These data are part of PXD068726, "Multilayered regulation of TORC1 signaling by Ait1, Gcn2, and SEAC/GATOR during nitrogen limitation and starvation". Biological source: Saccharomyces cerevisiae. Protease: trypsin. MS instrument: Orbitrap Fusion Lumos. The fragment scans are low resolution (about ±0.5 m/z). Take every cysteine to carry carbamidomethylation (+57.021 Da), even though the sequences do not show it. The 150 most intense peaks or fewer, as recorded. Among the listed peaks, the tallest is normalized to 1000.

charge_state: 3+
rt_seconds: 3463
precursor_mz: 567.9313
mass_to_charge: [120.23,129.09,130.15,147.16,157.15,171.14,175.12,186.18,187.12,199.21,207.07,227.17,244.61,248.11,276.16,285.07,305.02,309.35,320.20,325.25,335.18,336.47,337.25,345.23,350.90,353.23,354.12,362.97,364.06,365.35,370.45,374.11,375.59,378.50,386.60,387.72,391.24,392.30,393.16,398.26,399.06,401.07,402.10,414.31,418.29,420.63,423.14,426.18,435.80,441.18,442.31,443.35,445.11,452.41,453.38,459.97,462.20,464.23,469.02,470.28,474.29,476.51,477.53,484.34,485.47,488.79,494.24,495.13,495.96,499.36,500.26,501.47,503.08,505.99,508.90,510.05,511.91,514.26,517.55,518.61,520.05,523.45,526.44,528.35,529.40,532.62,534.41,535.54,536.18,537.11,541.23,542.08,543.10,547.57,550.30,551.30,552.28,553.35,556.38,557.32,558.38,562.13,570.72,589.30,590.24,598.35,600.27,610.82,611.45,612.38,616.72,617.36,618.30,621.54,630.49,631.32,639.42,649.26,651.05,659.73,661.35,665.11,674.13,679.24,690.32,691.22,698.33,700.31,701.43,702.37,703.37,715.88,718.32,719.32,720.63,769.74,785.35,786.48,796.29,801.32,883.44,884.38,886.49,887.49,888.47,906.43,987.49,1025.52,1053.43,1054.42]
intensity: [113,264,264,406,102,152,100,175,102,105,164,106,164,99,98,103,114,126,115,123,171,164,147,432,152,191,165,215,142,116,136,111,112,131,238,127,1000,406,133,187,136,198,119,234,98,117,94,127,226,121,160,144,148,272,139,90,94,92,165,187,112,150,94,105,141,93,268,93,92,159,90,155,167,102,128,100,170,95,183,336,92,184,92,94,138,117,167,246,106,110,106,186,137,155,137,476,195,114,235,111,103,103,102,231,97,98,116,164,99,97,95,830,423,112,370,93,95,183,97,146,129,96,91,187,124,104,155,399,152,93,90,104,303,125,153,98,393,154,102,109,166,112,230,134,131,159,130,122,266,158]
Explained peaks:
147.16: y1 +K
248.11: y2 +T
345.23: y3 +P
649.26: y5 +HS[Phospho]
796.29: y6 +F
883.44: y7 +S
442.31: y7 2+
320.20: b2 +RY
391.24: b3 +A
617.36: b5 +PE
718.32: b6 +T
906.43: b8 +TS
1053.43: b9 +F
414.31: y4-H3PO4
551.30: y5-H3PO4
470.28: b4-H2O
700.31: b6-H2O
630.49: b11-H3PO4 2+
129.09: a1 or y1-H2O
494.24: y4-H2O or y9-H3PO4 2+
552.28: y5-H3PO4 M+1
618.30: b5 M+1
701.43: b6-H2O M+1
719.32: b6 M+1
884.38: y7 M+1
1054.42: b9 M+1
Ranking:
1. RYAPETTSFHS[Phospho]PTK, almost certain, 99%
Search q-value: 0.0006
Protein match: ATP-dependent DNA helicase SRS2 (SRS2, P12954)
Protein's organism: Saccharomyces cerevisiae
Measured neutral mass: 1700.772 Da
Order taken from the database: R1-Y2, P4-E5, H10-S11